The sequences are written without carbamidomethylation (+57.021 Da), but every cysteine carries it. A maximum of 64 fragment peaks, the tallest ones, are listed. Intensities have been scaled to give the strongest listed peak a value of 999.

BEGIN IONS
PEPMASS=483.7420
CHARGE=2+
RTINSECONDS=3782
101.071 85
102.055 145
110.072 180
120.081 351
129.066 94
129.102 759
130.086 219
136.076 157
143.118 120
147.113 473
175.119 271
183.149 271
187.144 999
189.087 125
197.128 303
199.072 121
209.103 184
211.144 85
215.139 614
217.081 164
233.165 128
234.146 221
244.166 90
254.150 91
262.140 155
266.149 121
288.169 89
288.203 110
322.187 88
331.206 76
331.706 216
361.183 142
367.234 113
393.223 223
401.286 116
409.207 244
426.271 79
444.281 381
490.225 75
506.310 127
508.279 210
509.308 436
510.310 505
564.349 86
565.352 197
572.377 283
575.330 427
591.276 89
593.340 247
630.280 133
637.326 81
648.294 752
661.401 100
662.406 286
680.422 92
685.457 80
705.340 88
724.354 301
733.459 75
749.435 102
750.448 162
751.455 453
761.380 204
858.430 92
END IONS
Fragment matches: 147.113 y1 +K, 262.140 y2 +D, 409.207 y3 +F, 508.279 y4 +V, 637.326 y5 +E, 724.354 y6 +S, 705.340 b6, 129.102 y1-H2O, 130.086 y1-NH3, 102.055 a1, 215.139 a2, 120.081 immonium F
Suggested sequence: EISEVFDK
Probability correct: 0.99
Mods: none
Elemental formula: C43H67N9O16
Calculated monoisotopic mass: 965.4706 Da
Precursor mass error: -1.2 ppm
Matched intensity: 26%
Bonds covered: 6 of 7
Precursor neutral mass: 965.469 Da
Residues the ladder does not order: E1-I2
Further peaks fit a co-eluting peptide: HALALSPIGTEGER, 3+, precursor 484.26. Ions: 175.119 y1, 209.103 b2, 322.187 b3, 361.183 y3, 393.223 b4, 490.225 y4, 506.310 b5, 591.276 y5, 593.340 b6, 648.294 y6, 761.380 y7, 858.430 y8

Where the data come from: Digestion: trypsin. Fragmentation was done with HCD.